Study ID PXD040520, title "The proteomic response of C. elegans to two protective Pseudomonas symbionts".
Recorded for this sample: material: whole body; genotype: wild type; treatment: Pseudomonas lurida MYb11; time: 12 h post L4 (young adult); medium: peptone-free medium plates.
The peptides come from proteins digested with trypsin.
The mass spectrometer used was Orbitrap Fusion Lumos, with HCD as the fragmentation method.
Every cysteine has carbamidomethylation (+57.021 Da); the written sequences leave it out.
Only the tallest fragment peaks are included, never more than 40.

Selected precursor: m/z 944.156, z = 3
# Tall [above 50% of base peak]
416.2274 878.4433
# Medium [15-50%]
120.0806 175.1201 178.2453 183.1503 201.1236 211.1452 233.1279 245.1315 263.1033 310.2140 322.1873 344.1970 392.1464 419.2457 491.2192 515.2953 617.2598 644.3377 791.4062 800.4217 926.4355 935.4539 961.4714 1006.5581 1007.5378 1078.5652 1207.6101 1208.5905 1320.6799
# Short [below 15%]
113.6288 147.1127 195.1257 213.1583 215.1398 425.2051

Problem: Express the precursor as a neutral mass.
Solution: Neutral mass: 2829.446 Da; formula: (m/z − 1.00728) × 3.

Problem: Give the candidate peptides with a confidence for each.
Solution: FDEVPLVTPNGDILIESLSFEVPSGR
Match probability: 99%

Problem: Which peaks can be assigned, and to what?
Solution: 120.0806 [imm F] | 175.1201 [y1] | 183.1503 [int PL-28] | 201.1236 [int VT] | 211.1452 [int PL] | 213.1583 [int LV] | 263.1033 [b2] | 310.2140 [int VPL] | 392.1464 [b3] | 416.2274 [y4] | 491.2192 [b4] | 515.2953 [y5] | 644.3377 [y6] | 791.4062 [y7] | 800.4217 [b7] | 878.4433 [y8] | 1078.5652 [y10] | 1207.6101 [y11] | 1320.6799 [y12]

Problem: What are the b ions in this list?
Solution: b2, b3, b4 and b7.

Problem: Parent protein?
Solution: ABC transporter domain-containing protein (pmp-1, Q18597), residues 448 to 473.